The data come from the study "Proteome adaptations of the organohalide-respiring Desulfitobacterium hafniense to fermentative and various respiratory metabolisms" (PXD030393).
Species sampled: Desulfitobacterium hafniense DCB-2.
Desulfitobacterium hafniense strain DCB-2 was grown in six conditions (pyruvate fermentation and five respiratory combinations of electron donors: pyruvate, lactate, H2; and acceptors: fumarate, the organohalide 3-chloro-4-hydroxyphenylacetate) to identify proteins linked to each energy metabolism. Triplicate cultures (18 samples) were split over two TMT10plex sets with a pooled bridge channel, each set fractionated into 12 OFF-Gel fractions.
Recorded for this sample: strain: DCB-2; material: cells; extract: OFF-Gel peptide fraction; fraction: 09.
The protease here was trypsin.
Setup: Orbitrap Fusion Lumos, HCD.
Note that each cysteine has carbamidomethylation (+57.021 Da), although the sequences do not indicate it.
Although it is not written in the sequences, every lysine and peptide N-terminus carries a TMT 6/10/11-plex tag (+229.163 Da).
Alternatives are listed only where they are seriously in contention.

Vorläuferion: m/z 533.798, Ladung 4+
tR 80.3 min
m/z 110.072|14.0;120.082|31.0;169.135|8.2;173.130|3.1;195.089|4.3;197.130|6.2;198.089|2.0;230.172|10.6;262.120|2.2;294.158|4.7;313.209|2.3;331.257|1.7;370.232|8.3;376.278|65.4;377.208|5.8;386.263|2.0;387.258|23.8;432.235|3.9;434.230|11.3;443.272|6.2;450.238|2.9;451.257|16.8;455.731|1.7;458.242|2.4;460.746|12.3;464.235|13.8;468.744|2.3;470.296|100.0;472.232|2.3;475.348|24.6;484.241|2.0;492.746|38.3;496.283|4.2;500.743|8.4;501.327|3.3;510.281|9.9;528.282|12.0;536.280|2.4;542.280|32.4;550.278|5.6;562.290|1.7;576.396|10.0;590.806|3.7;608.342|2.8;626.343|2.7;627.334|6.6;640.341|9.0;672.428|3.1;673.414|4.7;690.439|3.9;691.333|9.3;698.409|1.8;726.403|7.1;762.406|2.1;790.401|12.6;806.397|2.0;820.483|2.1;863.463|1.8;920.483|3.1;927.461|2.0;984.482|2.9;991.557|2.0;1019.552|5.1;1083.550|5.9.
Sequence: M[Dioxidation]GQEVHGVPVFNTVK [probable, 90%]
Backbone bonds with an ion: 8 of 14
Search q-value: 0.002
Source protein: CoA-binding domain protein (Dhaf_3087, B8G049)
Location: 44-58
Annotation: immonium H = 110.072, immonium F = 120.082, tag ion = 230.172, int. VHG = 294.158, y(1) = 376.278, int. PVFN = 458.242, b(6)++ = 472.232, y(2) = 475.348, b(7)++ = 500.743, b(8)++ = 550.278, y(3) = 576.396, y(4)-H2O = 672.428, y(4)-NH3 = 673.414, y(4) = 690.439, b(5) = 806.397, y(5)-NH3 = 820.483